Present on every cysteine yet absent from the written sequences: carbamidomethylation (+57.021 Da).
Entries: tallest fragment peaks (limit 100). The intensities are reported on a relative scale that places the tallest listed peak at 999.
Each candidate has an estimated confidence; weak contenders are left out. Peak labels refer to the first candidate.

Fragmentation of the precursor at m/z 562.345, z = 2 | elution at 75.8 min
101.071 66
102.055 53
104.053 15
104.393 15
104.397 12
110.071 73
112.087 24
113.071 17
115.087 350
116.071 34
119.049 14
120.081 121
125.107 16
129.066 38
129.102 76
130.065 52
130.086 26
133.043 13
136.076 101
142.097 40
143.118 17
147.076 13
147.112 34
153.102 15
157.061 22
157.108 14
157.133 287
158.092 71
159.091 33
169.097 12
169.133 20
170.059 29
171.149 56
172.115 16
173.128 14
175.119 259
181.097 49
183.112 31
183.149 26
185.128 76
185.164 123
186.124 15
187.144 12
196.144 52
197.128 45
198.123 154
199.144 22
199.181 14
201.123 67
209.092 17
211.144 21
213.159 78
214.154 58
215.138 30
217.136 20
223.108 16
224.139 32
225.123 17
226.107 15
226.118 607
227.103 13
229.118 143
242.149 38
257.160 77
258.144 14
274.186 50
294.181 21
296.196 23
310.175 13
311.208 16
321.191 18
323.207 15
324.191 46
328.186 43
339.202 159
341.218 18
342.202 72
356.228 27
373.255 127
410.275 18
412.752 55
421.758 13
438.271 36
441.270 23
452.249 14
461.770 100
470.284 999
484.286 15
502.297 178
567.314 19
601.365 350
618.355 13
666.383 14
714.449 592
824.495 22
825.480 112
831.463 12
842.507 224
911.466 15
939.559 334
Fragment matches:
ion	m/z
y1	175.119
y2	274.186
y3	373.255
y4	502.297
y5	601.365
y6	714.449
y7	842.507
y7^2	421.758
y8	939.559
y8^2	470.284
b2	185.128
y1-H2O	157.108
y1-NH3	158.092
y2-NH3	257.160
y3-NH3	356.228
y4-H2O	484.286
y7-H2O	824.495
y7-NH3	825.480
y7-H2O^2	412.752
y8-NH3^2	461.770
a2	157.133
VV-CO internal	171.149
LP-CO internal	183.149
LV-CO internal	185.164
PQ-CO internal	198.123
VV internal	199.144
VE-CO internal	201.123
LP internal	211.144
LV internal	213.159
QL-CO internal	214.154
PQ internal	226.118
VE internal	229.118
QL internal	242.149
VEV-H2O internal	310.175
LVE-H2O internal	324.191
VEV internal	328.186
LPQ internal	339.202
QLV internal	341.218
LVE internal	342.202
PQLV internal	438.271
LVEV internal	441.270
PQLVE internal	567.314
PQLVEV internal	666.383
immonium Q	101.071
immonium E	102.055
immonium R-NH3	112.087
Peptide: ALPQLVEVVR
Reliability: confident
Mods: none
Monoisotopic mass: 1122.6761 Da
Explained intensity: 77%
Backbone bonds with an ion: 8 of 9
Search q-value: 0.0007
Observed mass: 1122.675 Da
Order not shown by the fragments: A1-L2

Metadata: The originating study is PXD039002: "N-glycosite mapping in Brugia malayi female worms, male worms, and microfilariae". This sample is of Brugia malayi origin. Proteins were cut into peptides with trypsin. Fragmentation was carried out by HCD, with Q Exactive as the instrument.